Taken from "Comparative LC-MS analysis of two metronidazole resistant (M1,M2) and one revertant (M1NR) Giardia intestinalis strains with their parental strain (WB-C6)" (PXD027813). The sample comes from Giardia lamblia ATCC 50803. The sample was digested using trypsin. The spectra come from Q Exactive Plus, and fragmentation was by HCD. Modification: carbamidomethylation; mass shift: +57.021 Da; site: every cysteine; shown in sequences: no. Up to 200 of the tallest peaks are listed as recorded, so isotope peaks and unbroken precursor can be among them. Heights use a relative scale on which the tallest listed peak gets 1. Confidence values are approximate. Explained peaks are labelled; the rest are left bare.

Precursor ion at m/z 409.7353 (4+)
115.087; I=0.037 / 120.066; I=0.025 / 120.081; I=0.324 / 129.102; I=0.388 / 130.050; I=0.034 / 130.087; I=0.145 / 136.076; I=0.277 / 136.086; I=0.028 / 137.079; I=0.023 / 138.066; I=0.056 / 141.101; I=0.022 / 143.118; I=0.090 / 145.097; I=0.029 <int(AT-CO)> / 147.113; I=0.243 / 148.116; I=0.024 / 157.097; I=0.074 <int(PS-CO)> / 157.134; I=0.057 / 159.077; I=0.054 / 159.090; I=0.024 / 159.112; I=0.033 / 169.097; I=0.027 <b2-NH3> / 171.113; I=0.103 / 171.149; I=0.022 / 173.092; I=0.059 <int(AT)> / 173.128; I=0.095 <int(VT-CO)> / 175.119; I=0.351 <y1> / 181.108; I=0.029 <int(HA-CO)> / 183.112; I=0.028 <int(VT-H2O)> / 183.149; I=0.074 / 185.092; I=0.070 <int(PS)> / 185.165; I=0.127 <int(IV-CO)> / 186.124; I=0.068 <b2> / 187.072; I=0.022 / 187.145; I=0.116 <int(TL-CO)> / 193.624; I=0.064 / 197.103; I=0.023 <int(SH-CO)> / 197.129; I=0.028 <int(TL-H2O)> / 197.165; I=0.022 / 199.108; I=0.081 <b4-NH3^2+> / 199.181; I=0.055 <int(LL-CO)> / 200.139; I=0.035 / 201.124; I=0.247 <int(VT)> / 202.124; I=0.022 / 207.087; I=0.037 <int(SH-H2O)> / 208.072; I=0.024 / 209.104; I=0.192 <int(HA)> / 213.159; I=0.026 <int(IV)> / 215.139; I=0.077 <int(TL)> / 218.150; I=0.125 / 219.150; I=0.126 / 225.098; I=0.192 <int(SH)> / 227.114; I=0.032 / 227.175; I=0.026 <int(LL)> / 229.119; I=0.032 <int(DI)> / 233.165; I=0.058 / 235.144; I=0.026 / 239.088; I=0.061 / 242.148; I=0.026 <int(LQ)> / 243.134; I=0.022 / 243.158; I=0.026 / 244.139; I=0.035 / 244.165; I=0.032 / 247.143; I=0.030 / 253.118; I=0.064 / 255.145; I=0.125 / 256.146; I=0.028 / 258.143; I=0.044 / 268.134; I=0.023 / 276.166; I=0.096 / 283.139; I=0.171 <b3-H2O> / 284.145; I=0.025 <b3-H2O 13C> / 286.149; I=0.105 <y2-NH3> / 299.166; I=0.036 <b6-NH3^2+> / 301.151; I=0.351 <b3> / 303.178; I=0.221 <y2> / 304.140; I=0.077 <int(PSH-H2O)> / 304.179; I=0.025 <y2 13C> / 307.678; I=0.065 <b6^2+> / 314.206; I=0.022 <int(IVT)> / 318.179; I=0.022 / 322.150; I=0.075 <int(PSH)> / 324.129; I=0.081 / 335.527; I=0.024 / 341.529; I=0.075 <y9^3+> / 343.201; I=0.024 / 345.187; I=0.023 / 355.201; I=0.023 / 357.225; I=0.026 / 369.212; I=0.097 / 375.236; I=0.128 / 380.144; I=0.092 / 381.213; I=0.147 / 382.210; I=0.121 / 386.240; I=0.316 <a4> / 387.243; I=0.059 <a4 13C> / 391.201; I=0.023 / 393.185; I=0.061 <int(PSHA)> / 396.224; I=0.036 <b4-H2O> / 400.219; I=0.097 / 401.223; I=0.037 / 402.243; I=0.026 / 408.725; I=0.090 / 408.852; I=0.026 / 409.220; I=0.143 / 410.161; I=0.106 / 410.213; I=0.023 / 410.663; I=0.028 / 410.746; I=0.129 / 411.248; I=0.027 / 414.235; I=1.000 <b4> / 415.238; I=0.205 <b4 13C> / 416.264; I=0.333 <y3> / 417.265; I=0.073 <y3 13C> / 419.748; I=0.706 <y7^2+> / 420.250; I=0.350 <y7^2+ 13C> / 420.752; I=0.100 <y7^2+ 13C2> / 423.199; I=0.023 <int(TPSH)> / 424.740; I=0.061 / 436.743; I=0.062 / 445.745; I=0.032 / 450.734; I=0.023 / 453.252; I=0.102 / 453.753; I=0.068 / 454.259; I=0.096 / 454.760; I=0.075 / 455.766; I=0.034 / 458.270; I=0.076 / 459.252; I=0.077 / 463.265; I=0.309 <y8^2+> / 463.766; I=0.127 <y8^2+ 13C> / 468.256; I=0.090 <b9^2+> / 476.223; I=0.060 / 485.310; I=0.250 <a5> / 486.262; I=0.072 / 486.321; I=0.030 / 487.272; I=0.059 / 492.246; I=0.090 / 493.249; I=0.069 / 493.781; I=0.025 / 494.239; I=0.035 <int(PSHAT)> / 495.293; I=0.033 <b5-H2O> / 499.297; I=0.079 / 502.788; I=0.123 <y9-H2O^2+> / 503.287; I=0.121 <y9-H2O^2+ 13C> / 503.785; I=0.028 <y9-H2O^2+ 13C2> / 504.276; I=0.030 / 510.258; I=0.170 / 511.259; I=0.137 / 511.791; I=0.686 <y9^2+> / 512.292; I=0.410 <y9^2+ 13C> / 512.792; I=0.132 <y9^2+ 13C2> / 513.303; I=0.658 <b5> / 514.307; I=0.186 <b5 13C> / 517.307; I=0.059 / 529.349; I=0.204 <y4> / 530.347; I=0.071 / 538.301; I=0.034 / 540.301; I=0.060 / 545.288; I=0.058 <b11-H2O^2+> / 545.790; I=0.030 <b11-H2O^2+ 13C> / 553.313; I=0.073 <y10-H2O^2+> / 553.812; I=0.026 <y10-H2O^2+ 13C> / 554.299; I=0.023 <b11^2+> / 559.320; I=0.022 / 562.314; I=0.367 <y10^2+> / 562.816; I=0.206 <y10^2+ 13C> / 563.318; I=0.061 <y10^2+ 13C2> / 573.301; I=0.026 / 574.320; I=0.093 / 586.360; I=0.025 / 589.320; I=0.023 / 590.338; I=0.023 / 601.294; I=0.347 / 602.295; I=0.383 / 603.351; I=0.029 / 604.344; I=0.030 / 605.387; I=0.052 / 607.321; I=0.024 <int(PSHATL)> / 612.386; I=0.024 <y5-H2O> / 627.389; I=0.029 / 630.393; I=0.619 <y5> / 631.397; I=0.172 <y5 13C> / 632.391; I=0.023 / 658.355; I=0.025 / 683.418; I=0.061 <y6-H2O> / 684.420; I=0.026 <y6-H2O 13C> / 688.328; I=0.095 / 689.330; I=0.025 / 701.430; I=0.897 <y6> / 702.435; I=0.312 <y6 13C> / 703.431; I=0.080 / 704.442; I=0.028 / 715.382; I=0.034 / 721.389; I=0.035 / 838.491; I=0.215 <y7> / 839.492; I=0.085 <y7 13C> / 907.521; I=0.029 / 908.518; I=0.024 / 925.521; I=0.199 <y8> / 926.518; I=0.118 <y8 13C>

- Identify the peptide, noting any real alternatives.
  KGDIVTPSHATLLQR [near certain]
Apparently also in the isolation window: SRLEDIEYAK, 3+, precursor 408.55. Ions: y1 147.113, y2 218.150, b2 244.139, b3 357.225, y3 381.213, y4 510.258, b5 601.294